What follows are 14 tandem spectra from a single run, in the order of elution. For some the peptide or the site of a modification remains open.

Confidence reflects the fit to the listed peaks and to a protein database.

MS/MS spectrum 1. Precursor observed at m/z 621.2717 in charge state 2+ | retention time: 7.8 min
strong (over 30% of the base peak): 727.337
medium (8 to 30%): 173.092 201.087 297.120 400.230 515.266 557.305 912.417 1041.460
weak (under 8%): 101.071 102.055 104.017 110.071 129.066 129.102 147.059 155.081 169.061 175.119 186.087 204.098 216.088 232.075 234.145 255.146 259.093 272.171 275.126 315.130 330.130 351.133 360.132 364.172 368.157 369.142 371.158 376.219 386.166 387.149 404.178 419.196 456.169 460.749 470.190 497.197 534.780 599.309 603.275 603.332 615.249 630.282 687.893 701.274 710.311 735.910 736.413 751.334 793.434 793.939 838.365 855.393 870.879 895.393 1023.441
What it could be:
* AEEGQPDDQPR | firm, 99%
Calculated mass: 1240.5320 Da
Protein match: non-specific serine/threonine protein kinase (Amuc_0080, B2ULD6)
Protein positions: 14-24
Neutral mass: 1240.529 Da
Peak identities: immonium Q 101.071, immonium E 102.055, a2 173.092, y1 175.119, GQ internal 186.087, b2 201.087, y2-NH3 255.146, EE internal 259.093, y2 272.171, EGQ-H2O internal 297.120, EGQ internal 315.130, b3 330.130, y6 2+ 364.172, b4-H2O 369.142, b4 387.149, y3 400.230, y7-H2O 2+ 419.196, QPDD internal 456.169, b5-H2O 497.197, y5 630.282, y6-NH3 710.311, y6 727.337, y7-NH3 838.365, y7 855.393, y8-NH3 895.393, y8 912.417, y9-H2O 1023.441, y9 1041.460

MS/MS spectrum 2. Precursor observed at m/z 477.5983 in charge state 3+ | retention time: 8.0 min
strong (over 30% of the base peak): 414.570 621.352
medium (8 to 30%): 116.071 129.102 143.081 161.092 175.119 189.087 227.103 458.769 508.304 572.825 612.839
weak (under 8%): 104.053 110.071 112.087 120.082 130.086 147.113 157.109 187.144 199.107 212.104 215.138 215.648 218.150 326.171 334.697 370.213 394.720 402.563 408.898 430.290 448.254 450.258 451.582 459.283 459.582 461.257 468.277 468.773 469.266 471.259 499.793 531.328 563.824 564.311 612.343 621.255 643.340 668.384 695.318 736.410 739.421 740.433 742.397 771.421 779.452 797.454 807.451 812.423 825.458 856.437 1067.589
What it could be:
* STPEVKQTEVRR as its M+1 isotope | firm, 99%
Calculated mass: 1428.7685 Da
Protein match: threonine ammonia-lyase (Amuc_0585, B2UPE5)
Protein positions: 123-134
Neutral mass: 1429.773 Da (M+1 peak)
Peak identities: immonium R-NH3 112.087, y1-H2O 157.109, a2 161.092, y1 175.119, b2 189.087, TP internal 199.107, y3 2+ 215.648, PE internal 227.103, PEV internal 326.171, y6 2+ 394.720, y10 3+ 414.570, y3 430.290, y11 3+ 448.254, y7-NH3 2+ 450.258, y7 2+ 458.769, precursor-H2O 3+ 471.259, y8-NH3 2+ 499.793, y8 2+ 508.304, y9-H2O 2+ 563.824, y9-NH3 2+ 564.311, y9 2+ 572.825, y10-H2O 2+ 612.343, y10-NH3 2+ 612.839, y10 2+ 621.352

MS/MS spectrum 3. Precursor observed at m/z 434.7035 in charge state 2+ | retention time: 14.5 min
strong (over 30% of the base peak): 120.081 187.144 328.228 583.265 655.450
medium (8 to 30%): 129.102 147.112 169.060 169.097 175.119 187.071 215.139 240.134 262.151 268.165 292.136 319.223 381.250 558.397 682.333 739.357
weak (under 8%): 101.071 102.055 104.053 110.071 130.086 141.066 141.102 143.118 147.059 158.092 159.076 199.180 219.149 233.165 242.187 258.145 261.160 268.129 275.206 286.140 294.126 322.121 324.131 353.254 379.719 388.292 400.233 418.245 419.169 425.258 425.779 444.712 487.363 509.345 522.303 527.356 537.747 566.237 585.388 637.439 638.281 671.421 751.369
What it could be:
* EGVFC[+71.0371]SR | fair, 75%
Neutral mass: 867.392 Da
Peak identities: a1 102.055, immonium F 120.081, y1-NH3 158.092, a2 159.076, b2-H2O 169.060, y1 175.119, b2 187.071, a3 258.145, y2 262.151, b3-H2O 268.129, b3 286.140, y4 2+ 292.136, y3-NH3 419.169, y4-NH3 566.237, y4 583.265, y5 682.333, y6 739.357

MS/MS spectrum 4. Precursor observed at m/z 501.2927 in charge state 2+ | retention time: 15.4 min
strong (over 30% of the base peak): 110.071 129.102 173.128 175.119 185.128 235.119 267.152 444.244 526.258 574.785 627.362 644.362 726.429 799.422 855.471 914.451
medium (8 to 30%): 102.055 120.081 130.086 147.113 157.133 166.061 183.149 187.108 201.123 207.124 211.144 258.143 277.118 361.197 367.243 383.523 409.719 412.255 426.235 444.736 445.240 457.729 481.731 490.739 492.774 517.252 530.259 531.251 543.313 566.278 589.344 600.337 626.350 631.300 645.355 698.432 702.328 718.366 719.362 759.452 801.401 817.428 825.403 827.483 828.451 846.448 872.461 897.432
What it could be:
* [+26.0157]-ALRPYVEK | tentative, 40%
Neutral mass: 1000.571 Da
Peak identities: immonium E 102.055, y1-H2O 129.102, y1-NH3 130.086, y1 147.113, a2 183.149, b2 211.144, y2-H2O 258.143, b3 367.243, precursor-NH3 2+ 492.774, b5 627.362, a6 698.432, b6 726.429, b7 855.471

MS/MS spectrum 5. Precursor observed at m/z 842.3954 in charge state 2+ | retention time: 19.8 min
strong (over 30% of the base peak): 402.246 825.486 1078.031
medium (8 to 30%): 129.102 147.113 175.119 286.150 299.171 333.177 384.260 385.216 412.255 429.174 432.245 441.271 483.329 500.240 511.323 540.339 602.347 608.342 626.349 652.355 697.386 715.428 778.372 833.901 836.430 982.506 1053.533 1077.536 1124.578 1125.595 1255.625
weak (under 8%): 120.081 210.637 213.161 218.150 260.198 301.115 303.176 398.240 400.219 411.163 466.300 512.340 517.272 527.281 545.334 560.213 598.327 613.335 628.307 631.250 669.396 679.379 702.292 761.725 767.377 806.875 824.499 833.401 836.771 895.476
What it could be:
* QC[+71.0371]QEAARAFGEFQK | speculative, 30%
Neutral mass: 1682.776 Da
Peak identities: immonium F 120.081, y1-H2O 129.102, y1 147.113, y9 2+ 527.281, b4 560.213, b5 631.250, b6 702.292, y13 2+ 778.372, precursor-H2O 2+ 833.401, precursor-NH3 2+ 833.901, y8 982.506, y9 1053.533, y10 1124.578

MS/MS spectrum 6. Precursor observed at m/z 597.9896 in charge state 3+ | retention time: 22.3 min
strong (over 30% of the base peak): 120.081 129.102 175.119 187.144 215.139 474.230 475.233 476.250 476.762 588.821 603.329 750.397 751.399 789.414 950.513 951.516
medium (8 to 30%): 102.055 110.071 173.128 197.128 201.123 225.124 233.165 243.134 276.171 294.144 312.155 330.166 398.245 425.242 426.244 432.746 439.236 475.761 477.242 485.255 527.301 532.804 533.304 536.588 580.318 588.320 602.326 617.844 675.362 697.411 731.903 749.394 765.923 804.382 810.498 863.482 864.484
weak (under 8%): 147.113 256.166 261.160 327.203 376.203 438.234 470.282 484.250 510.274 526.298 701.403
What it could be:
* TLDIDC[+71.0371]HIIHGIKSR | fair, 70%
Neutral mass: 1790.947 Da
Peak identities: immonium H 110.071, y1 175.119, a2 187.144, b2-H2O 197.128, b2 215.139, b3-H2O 312.155, b3 330.166, b4-H2O 425.242, y10 2+ 617.844, y11 2+ 675.362, y6 697.411, y12 2+ 731.903, y13 2+ 789.414, y7 810.498

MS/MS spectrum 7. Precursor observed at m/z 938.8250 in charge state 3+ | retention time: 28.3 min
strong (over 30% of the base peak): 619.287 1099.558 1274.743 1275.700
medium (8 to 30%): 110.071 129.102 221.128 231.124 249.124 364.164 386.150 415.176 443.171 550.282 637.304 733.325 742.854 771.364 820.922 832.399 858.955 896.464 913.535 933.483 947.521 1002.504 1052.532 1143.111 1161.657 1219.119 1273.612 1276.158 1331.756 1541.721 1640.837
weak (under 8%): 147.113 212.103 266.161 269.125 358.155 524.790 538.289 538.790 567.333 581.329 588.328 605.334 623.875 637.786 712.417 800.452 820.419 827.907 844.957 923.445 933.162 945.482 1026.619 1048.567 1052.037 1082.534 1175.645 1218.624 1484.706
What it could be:
* KHLGYLPEHVPLYDDQ[+0.9840]RVTEYLK | speculative, 35%
Neutral mass: 2813.453 Da
Peak identities: immonium H 110.071, y1-H2O 129.102, y1 147.113, b2 266.161, PEH internal 364.164, b9 2+ 538.289, b9 2+ iso1 538.790, b5-H2O 581.329, b6 712.417, y13 2+ 820.922, precursor-NH3 3+ 933.162, b16-NH3 2+ 945.482, y17 2+ 1052.037, y17 2+ iso1 1052.532, y18-H2O 2+ 1099.558, y20 2+ 1218.624, y20 2+ iso1 1219.119, y13 1640.837

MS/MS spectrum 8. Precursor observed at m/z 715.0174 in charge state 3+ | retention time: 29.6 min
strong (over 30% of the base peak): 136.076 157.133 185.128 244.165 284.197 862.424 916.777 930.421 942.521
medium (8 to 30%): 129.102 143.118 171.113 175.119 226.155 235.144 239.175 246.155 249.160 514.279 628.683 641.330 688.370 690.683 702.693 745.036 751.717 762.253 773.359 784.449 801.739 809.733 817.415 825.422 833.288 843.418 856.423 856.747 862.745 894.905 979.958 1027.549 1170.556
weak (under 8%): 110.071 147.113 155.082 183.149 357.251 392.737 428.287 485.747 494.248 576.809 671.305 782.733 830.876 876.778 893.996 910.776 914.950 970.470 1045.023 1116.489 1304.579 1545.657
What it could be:
* ALVAGADCKCGE[-18.0106]P[+15.9949]LEMEALPK | speculative, 15%
* ALVAGADCKCGEPLE[-18.0106]M[+15.9949]EALPK | speculative, 10%
* ALVAGADCKCGEPLEM[+15.9949]E[-18.0106]ALPK | speculative, 10%
* ALVAGADCKCGE[-18.0106]PLEM[+15.9949]EALPK | speculative, 10%
Neutral mass: 2142.030 Da
Peak identities (best match): y1-H2O 129.102, y1 147.113, a2 157.133, b2 185.128, y2-H2O 226.155, y2 244.165, b3 284.197, y3 357.251, y4 428.287, y6 688.370, y14 2+ 773.359, y7 817.415, y15 2+ 830.876, y17 2+ 894.905, y18 2+ 930.421, y19 2+ 979.958

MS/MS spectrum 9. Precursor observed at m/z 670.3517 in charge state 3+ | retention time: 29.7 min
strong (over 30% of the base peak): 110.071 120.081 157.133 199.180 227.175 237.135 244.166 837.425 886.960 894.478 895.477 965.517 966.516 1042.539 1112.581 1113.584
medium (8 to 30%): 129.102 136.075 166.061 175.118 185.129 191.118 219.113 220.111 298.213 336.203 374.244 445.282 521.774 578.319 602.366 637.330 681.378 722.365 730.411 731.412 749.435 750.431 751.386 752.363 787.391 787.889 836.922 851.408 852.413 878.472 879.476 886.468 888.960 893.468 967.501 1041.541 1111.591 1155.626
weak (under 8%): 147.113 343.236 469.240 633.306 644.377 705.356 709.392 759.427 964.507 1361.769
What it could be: unknown
Neutral mass: 2008.033 Da

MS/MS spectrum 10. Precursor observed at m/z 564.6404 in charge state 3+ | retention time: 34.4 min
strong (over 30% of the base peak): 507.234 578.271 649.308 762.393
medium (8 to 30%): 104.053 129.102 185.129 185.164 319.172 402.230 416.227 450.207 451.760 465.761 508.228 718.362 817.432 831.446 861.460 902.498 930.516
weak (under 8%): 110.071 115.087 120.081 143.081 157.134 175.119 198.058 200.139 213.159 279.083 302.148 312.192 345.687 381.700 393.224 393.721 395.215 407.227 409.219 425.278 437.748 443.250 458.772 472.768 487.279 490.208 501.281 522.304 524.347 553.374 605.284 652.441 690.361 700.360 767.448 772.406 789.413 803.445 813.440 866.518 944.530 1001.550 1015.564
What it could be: no peptide assigned
Neutral mass: 1690.899 Da

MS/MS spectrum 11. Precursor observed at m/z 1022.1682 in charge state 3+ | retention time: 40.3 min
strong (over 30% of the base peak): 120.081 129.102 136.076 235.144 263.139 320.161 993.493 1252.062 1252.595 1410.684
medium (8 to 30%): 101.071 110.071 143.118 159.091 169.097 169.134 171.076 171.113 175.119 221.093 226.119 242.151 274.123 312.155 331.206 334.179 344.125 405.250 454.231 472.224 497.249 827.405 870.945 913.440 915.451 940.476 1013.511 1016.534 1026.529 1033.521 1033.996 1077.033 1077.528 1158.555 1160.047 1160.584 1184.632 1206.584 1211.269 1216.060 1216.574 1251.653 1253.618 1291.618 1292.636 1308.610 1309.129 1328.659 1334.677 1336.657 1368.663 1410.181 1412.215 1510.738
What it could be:
* MAALTSPVSVQDMQAEIDALPPEC[+71.0371]LHAR | speculative, 35%
Neutral mass: 3063.483 Da
Peak identities: immonium Q 101.071, immonium H 110.071, y1 175.119, b3 274.123, y8 2+ 497.249, y8 993.493, y10-NH3 1160.584, y11 1292.636, b26 2+ 1410.181, b26 2+ iso1 1410.684

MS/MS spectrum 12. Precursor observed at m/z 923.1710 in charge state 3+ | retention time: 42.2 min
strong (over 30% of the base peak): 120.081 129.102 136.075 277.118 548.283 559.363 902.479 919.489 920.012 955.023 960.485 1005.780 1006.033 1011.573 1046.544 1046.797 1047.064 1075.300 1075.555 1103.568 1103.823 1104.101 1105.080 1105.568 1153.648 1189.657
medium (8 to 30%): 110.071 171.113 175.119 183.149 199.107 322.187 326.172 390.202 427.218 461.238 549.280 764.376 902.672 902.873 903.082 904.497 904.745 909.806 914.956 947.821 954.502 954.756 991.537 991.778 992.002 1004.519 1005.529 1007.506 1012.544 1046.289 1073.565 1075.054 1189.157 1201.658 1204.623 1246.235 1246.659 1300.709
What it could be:
* FELAVNALAPNIKVIAPWRDPEFR as its M+1 isotope | good, 85%
Calculated mass: 2765.5017 Da
Protein match: Argininosuccinate synthase (argG, B2UP27)
Protein positions: 125-148
Neutral mass: 2766.491 Da (M+1 peak)
Peak identities: immonium F 120.081, y1 175.119, b2 277.118, y2 322.187, b3 390.202, b4 461.238, y4 548.283, y16 2+ 955.023, y17 2+ 1011.573, y19 2+ 1104.101, y20 2+ 1153.648, y21 2+ 1189.157, y21 2+ iso1 1189.657

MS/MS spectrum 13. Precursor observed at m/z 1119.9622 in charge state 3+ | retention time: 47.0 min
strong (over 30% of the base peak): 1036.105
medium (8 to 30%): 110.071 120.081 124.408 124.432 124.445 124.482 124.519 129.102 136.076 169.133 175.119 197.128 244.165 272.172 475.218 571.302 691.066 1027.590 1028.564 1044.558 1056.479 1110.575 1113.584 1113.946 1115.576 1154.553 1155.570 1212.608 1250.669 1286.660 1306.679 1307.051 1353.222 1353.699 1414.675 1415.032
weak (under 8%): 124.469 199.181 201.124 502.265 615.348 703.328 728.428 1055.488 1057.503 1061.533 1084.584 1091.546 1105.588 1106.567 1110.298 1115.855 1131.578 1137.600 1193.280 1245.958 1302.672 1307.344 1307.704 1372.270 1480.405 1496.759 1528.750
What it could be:
* LLSMGLLINESDPVAVRGPLATRYVQQFLR as its M+1 isotope | tentative, 60%
Neutral mass: 3356.865 Da (M+1 peak)
Peak identities: immonium F 120.081, immonium Y 136.076, y1 175.119, a2 199.181, b5 502.265, b6 615.348, b7 728.428, y18-NH3 2+ 1027.590, y18 2+ 1036.105, b10 1084.584, precursor-NH3 3+ 1113.946, b12 1286.660, y23-NH3 2+ 1306.679

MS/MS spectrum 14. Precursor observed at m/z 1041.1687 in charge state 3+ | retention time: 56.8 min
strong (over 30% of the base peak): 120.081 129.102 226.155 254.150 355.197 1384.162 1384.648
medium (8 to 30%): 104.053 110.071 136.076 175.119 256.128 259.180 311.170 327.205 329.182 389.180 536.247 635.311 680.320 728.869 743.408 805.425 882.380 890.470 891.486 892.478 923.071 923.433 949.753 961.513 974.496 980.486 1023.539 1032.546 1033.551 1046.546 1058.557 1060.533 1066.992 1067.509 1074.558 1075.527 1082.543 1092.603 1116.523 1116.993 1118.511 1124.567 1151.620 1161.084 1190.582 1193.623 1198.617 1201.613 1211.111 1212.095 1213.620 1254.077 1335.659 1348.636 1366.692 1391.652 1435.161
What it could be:
* [+26.0157]-NLTPYGAFVGLEEGIDGMIHVSDMSWTR | speculative, 35%
Neutral mass: 3120.484 Da
Peak identities: immonium M 104.053, immonium H 110.071, immonium F 120.081, immonium Y 136.076, y1 175.119, a2 226.155, b2 254.150, a3 327.205, b3 355.197, PYGA internal 389.180, PYGAF internal 536.247, y5 680.320, y7 882.380, b10 1046.546, y19 2+ 1066.992, y20 2+ 1116.523, y9 1118.511, y23 2+ 1254.077, y25 2+ 1384.162

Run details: Taxon: Akkermansia muciniphila ATCC BAA-835. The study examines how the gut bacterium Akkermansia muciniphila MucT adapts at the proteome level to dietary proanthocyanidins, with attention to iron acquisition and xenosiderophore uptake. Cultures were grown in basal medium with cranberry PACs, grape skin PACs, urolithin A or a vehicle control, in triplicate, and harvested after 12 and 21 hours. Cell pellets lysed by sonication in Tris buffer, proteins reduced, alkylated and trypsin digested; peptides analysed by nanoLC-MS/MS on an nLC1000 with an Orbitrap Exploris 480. Recorded for this sample: strain: MucT (ATCC BAA-835); material: cells; medium: basal medium; treatment: vehicle control; time: 21 h. Digest: trypsin. How were the spectra acquired? On Orbitrap Exploris 480, using HCD.